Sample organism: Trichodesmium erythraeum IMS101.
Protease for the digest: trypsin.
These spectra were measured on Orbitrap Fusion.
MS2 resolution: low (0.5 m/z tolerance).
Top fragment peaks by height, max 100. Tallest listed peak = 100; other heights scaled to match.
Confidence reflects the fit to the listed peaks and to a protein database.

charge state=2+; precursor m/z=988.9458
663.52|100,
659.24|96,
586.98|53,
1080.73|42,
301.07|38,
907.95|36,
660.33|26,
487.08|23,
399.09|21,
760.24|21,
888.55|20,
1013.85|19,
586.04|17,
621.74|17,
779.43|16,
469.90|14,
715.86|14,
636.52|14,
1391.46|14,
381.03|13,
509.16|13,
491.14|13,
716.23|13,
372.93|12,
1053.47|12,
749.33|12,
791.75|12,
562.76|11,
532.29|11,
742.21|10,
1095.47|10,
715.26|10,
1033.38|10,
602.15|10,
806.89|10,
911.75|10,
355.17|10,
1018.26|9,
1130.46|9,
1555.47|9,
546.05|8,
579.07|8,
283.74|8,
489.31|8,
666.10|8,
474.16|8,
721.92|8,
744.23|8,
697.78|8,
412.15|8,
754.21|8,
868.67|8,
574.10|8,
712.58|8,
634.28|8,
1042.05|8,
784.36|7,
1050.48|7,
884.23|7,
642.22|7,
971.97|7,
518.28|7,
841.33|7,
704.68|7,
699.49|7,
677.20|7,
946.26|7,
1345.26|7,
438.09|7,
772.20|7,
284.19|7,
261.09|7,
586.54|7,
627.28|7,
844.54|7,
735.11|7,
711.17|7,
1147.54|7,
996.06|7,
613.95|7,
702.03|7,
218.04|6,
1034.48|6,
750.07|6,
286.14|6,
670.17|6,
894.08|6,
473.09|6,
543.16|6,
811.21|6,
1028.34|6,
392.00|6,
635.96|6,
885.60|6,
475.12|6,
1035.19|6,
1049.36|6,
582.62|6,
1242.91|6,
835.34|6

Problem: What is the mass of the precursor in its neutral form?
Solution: A neutral mass of 1975.877 Da follows from (m/z − 1.00728) × 2.

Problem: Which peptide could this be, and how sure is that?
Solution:
* NGEWVDENSSVTPATEGGK 99%

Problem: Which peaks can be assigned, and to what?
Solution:
m/z 261.09: y3
m/z 301.07: b3
m/z 473.09: y5-18
m/z 474.16: y5-17 or y10^2+
m/z 487.08: b4
m/z 491.14: y5
m/z 586.04: b5
m/z 642.22: y7-17
m/z 659.24: y7
m/z 660.33: y7 M+1
m/z 742.21: y8-18
m/z 760.24: y8
m/z 841.33: y9-18
m/z 1033.38: y11
m/z 1034.48: y11 M+1
m/z 1130.46: y12-17
m/z 1147.54: y12
m/z 1391.46: y14